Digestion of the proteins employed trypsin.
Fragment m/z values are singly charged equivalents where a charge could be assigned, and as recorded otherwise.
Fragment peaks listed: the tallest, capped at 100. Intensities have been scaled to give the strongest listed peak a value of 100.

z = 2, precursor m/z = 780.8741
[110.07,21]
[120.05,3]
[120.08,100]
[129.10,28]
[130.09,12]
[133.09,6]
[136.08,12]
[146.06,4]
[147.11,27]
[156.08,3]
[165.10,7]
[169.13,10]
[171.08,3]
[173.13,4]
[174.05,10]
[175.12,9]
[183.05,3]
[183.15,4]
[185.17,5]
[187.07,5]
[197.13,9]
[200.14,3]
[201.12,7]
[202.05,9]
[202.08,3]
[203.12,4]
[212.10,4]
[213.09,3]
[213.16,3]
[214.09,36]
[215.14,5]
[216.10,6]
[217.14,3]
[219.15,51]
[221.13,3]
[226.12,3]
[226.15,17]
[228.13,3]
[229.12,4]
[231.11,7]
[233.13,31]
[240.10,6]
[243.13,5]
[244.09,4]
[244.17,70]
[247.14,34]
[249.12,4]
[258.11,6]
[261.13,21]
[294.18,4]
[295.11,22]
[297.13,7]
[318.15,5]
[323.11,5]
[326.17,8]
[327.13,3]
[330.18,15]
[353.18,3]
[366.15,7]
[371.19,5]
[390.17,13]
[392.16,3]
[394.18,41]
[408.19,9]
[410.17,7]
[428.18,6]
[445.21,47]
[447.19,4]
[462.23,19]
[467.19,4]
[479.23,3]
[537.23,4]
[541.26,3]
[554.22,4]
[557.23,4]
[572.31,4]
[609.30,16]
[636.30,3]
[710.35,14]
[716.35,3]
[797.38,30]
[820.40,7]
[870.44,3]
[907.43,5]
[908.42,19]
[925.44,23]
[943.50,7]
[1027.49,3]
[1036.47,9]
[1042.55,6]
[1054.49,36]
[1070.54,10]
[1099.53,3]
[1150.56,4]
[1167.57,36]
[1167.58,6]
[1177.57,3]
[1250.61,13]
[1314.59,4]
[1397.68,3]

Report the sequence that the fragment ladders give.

Precursor m/z = 780.8741, charge = 2+, neutral mass = 1559.734 Da.

Series: y; read from: C-terminus; start: water plus a proton (19.018):
y1 147.11: +128.09 = K
y2 244.17: +97.06 = P
y 462.23: +218.06 = a mass that would fit A + M(+15.99), or M + S
y 609.30: +147.07 = F
y 710.35: +101.05 = T
y 797.38: +87.03 = S
y 925.44: +128.06 = Q
y 1054.49: +129.05 = E
y 1167.57: +113.08 = L/I
y 1314.59: +147.02 = M(+15.99)
Whole peptide (MH+) minus the last y ion: 246.15 = a mass that would fit F + V

b ladder, read from the N-terminal end, beginning with a proton (1.007):
b2 247.14: +246.13 = a mass that would fit F + V
b3 394.18: +147.04 = M(+15.99)

Together the steps give [246.13]M[Oxidation]LEQSTF[218.06]PK, with each open stretch written as its mass. L stands for leucine or isoleucine, which have the same mass.

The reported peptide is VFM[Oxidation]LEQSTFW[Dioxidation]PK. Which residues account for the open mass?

Gap 246.13 -> VF (246.137)
Gap 218.06 -> W[Dioxidation] (218.069)
The whole peptide comes to 1559.733 Da, against 1559.734 measured.

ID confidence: very likely
Marked peaks: {"120.08": "immonium F", "244.17": "y2+", "219.15": "a2+", "445.21": "y3-NH3+", "394.18": "b3+", "1054.49": "y8+", "1167.57": "y9+", "247.14": "b2+", "233.13": "internal M[Oxidation]L-CO", "797.38": "y6+", "129.10": "y1-H2O+", "147.11": "y1+", "925.44": "y7+", "295.11": "internal FM[Oxidation]", "261.13": "internal M[Oxidation]L", "908.42": "y7-NH3+", "462.23": "y3+", "226.15": "y2-H2O+", "609.30": "y4+", "330.18": "b3-CH4SO+", "710.35": "y5+", "1250.61": "y10-CH4SO+", "390.17": "internal M[Oxidation]LE", "130.09": "y1-NH3+", "408.19": "internal FM[Oxidation]L", "1036.47": "y8-H2O+", "366.15": "internal FW[Dioxidation]", "231.11": "internal TF-H2O", "258.11": "internal EQ", "216.10": "internal QS", "240.10": "internal EQ-H2O", "243.13": "internal LE", "215.14": "internal LE-CO", "371.19": "internal LEQ", "907.43": "y7-H2O+", "572.31": "b5-CH4SO+", "467.19": "internal TFW[Dioxidation]", "1314.59": "y10+", "249.12": "internal TF", "221.13": "internal TF-CO", "353.18": "internal LEQ-H2O"}